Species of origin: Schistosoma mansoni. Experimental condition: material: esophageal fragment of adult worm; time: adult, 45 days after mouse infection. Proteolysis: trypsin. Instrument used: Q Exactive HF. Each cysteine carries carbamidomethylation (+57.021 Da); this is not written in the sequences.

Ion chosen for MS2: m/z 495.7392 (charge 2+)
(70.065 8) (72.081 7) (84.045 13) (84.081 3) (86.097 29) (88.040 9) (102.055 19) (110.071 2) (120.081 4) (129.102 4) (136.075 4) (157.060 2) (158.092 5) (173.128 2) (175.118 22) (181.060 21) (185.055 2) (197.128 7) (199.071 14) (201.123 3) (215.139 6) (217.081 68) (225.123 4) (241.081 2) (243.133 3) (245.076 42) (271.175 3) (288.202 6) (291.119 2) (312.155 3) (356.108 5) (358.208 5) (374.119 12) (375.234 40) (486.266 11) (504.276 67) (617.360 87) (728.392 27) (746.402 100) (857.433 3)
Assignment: DEELESLR
Reliability: 99%
Mods: none
Formula: C40H67N11O18
Monoisotopic mass: 989.4666 Da
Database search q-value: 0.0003
Observed mass: 989.464 Da
Stretches of unproven order: D1-E2
Assignments: 746.402 y6, 617.360 y5, 217.081 a2, 504.276 y4, 245.076 b2, 375.234 y3, 86.097 Imm-L/I, 728.392 y6-H2O, 175.118 y1, 102.055 Imm-E, 84.045 Imm-E-H2O, 374.119 b3, 486.266 y4-H2O, 88.040 a1, 288.202 y2, 215.139 int(EL-CO), 358.208 y3-NH3, 158.092 y1-NH3, 356.108 b3-H2O, 225.123 int(EL-H2O), 201.123 int(SL), 243.133 int(EL), 271.175 y2-NH3, 857.433 y7-H2O, 173.128 int(SL-CO)